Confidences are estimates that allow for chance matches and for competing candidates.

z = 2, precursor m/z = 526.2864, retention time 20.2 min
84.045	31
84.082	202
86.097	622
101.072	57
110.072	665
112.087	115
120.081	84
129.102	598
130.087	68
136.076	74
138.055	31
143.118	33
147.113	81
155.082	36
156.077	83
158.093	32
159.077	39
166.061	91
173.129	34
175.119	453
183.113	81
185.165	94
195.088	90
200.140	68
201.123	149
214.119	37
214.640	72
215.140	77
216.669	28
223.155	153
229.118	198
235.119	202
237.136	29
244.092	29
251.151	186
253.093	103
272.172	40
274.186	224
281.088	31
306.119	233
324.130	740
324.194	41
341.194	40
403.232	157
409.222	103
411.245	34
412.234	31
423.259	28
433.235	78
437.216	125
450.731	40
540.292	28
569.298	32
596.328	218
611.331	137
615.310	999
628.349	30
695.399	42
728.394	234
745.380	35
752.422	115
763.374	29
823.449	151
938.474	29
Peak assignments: y_1+ 175.119 | y_3+ 411.245 | y_5+ 596.328 | y_6+ 695.399 | y_7+ 752.422 | y_8+ 823.449 | y_8++ 412.234 | y_9+ 938.474 | b_2+ 229.118 | y_1-NH3+ 158.093 | a_2+ 201.123 | int(DAG) 244.092 | immonium L/I 86.097 | immonium H 110.072 | immonium R-NH3 112.087
Proposed peptides:
- LDAGVANVHR	very high
Formula: C44H74N16O14
Calculated monoisotopic mass: 1050.5570 Da
Intensity explained: 32%
Backbone bonds with an ion: 7 of 9
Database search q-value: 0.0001
Source protein: Fatty acid oxidation complex alpha-subunit (FRAAL2096, Q0RNZ0)
Species: Frankia alni
Precursor neutral mass: 1050.558 Da
Residues whose order the peaks leave open: A6-N7, V8-H9

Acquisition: The sample comes from Frankia alni ACN14a. Conditions of this sample: strain: ACN14a. For digestion, trypsin was used. The instrument used was Q Exactive.